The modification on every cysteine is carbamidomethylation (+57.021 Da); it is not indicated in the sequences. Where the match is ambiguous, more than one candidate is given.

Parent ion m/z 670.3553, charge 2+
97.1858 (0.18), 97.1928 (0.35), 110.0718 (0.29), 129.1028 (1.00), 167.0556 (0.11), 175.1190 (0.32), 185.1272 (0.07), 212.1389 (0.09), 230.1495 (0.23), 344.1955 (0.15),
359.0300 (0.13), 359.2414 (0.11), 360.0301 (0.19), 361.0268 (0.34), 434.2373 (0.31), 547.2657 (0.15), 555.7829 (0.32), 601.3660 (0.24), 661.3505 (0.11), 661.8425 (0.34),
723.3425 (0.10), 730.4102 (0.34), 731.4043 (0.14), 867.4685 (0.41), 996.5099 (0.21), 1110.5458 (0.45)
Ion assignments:
- y1, 175.1190
- y3, 359.2414
- y5, 601.3660
- y6, 730.4102
- y7, 867.4685
- y7^2+, 434.2373
- y8, 996.5099
- y9, 1110.5458
- y9^2+, 555.7829
- b2, 230.1495
- b3, 344.1955
- y9-NH3^2+, 547.2657
- b2-H2O, 212.1389
- parent-H2O^2+, 661.3505
- parent-NH3^2+, 661.8425
- internal AI, 185.1272
- imm. H, 110.0718
Putative IDs:
1. TKNEHELEAIR: high
Elemental formula: C56H94N18O20
Calculated mass: 1338.6892 Da
Share of listed intensity explained: 62%
Bond coverage: 7 of 10
Protein: Transferrin (Tsf, A0A2Z6FI57)
Residues: 652-662
Neutral mass: 1338.696 Da

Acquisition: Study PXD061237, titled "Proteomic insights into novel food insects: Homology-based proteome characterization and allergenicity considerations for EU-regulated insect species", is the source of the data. Enzyme: trypsin. Note that the instrument was Q Exactive HF.